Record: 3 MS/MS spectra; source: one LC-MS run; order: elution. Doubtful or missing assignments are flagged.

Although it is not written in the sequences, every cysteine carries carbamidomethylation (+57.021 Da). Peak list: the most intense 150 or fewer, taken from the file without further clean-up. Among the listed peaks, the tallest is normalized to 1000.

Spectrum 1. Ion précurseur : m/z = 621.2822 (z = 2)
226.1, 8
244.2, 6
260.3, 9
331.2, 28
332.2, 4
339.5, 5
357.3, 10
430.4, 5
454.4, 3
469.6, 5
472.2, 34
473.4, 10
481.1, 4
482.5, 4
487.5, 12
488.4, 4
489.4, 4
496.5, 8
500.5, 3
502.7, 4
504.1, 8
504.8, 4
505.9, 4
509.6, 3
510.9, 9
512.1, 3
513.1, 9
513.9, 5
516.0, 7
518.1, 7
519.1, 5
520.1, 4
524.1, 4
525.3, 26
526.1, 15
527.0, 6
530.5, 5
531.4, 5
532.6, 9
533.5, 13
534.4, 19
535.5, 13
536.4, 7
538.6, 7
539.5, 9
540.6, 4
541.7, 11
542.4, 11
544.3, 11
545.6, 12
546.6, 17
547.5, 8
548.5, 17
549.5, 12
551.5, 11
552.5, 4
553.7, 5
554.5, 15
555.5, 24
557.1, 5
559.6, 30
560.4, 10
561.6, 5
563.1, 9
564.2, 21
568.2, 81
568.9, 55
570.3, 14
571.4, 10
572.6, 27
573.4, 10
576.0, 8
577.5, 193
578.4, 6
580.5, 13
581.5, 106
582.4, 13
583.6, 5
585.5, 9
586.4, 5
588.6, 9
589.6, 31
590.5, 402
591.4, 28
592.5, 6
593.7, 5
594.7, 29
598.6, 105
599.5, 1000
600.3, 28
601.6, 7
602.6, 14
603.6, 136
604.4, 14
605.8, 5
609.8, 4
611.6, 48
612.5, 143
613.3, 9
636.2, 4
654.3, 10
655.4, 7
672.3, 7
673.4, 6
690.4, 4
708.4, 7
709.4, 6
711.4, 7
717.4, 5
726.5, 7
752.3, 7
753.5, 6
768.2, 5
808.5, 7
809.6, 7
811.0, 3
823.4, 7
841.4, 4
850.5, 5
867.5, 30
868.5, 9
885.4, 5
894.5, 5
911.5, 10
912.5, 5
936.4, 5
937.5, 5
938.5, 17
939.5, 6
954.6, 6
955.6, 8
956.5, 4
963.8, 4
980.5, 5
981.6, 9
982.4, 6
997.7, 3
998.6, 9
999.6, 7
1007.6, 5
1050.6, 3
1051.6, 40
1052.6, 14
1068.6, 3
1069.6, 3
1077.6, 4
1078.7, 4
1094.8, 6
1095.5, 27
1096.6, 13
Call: DKLDETGVALK plus an iron(III) ion in place of three protons (+52.911 Da), site not determined
Assignment confidence: 0.40
Matched peaks: 331.2: y3 | 472.2: b4 | 1095.5: b10 | 867.5: y8-18 | 612.5: precursor-18^2 | 473.4: b4+i | 868.5: y8-18+i | 1096.6: b10+i

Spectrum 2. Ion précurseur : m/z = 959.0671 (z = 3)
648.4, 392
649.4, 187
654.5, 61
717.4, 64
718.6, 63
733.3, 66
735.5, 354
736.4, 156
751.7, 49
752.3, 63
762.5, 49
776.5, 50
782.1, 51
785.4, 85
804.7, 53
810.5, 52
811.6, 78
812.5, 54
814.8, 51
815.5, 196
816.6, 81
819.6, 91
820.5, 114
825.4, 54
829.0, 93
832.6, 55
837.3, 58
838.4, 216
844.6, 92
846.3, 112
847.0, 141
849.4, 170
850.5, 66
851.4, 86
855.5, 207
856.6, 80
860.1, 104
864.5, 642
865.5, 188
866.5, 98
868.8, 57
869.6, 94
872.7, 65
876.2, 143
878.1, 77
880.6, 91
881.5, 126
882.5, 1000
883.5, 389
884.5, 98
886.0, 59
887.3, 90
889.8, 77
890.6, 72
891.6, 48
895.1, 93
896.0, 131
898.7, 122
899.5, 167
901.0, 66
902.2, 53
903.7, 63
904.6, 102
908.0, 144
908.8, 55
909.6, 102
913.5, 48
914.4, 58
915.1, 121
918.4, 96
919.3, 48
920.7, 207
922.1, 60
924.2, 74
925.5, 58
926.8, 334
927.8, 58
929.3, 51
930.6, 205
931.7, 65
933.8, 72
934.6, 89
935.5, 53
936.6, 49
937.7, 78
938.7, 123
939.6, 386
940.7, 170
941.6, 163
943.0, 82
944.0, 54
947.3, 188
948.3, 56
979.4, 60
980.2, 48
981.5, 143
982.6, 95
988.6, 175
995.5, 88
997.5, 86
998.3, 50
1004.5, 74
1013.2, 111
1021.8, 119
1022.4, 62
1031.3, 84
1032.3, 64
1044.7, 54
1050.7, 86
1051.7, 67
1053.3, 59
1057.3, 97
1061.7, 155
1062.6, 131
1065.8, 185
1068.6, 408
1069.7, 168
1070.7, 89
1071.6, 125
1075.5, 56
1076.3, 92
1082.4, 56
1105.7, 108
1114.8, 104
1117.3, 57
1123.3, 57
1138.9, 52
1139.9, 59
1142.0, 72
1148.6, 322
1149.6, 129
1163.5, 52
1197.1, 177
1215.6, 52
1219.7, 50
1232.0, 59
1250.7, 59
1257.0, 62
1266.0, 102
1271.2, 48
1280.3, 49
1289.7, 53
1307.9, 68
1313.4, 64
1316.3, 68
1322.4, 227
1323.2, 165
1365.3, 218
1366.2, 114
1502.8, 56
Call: SEDDSAKFDS[Phospho]NEEDSASVFSPSFGLK
Assignment confidence: 0.50
Next best: SEDDS[Phospho]AKFDSNEEDSASVFSPSFGLK (prob. 0.15); SEDDSAKFDSNEEDS[Phospho]ASVFSPSFGLK (prob. 0.10); S[Phospho]EDDSAKFDSNEEDSASVFSPSFGLK (prob. 0.10)
The site of the modification is ambiguous.
Matched peaks for the leading candidate: 648.4: y6 | 735.5: y7 | 882.5: y8 | 981.5: y9 | 1068.6: y10 | 733.3: b7 | 995.5: b9 | 904.6: b16^2 | 997.5: b18^2 | 1365.3: b25^2 | 864.5: y8-18 | 776.5: b14-98^2 | 855.5: b16-98^2 | 1065.8: b20-98^2 | 1316.3: b25-98^2 | 926.8: precursor-98^3 | 649.4: y6+i | 736.4: y7+i | 865.5: y8-18+i | 883.5: y8+i | 982.6: y9+i | 1069.7: y10+i

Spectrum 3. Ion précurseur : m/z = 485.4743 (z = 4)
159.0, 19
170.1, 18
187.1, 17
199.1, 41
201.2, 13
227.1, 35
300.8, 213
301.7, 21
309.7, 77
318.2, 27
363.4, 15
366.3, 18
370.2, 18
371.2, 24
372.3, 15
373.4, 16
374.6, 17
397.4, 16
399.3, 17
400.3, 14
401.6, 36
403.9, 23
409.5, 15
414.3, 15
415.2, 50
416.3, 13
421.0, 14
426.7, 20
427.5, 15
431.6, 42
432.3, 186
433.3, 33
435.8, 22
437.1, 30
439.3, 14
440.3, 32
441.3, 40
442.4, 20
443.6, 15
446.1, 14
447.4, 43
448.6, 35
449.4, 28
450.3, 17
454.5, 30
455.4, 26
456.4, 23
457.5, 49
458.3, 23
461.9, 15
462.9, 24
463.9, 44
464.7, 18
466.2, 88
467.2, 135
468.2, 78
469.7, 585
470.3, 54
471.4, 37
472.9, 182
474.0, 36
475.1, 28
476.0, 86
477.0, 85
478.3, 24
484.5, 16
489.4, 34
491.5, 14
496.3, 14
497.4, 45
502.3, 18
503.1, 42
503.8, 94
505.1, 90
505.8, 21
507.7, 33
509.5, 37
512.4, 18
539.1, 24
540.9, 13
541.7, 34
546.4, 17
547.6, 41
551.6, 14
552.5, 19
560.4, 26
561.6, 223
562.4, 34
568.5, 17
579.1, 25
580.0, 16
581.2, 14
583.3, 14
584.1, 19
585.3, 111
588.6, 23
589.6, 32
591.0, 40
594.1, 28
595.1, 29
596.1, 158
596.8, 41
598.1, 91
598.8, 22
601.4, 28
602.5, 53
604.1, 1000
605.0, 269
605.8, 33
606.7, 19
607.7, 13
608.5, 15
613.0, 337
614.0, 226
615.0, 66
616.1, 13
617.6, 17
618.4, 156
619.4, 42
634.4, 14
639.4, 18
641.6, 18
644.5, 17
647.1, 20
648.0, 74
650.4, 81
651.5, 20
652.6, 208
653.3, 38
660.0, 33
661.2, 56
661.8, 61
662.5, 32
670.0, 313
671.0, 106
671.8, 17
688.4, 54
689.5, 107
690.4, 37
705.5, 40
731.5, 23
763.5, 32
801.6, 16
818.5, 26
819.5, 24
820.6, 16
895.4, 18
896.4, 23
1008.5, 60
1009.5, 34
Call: VSIDPESNIISIWNNGK plus an iron(III) ion in place of three protons (+52.911 Da), site not determined
Assignment confidence: 0.40
Matched peaks: 318.2: y3 | 432.3: y4 | 618.4: y5 | 731.5: y6 | 818.5: y7 | 466.2: y8^2 | 1008.5: b9 | 505.1: b9^2 | 561.6: b10^2 | 596.1: b11-18^2 | 652.6: b12-18^2 | 433.3: y4+i | 619.4: y5+i | 1009.5: b9+i

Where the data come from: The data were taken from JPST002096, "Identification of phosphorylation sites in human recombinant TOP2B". The analysed material came from Homo sapiens. The study asks how ERK1 and ERK2 regulate TOP2B during immediate early gene transcription. Recombinant deubiquitinated human TOP2B purified from HEK293 cells was phosphorylated in vitro by ERK1 or ERK2 forms, or given kinase storage buffer only, and the TOP2B gel band was analysed to map phosphorylation sites. Sample conditions: strain: HEK293 (protein source); material: recombinant deubiquitinated TOP2B protein, gel band; method: nano C18 LC-MS/MS, LTQ-Orbitrap Velos Pro, CID top-10. The digestion used trypsin. Fragmentation was carried out by CID. MS2 resolution: low (0.5 m/z tolerance).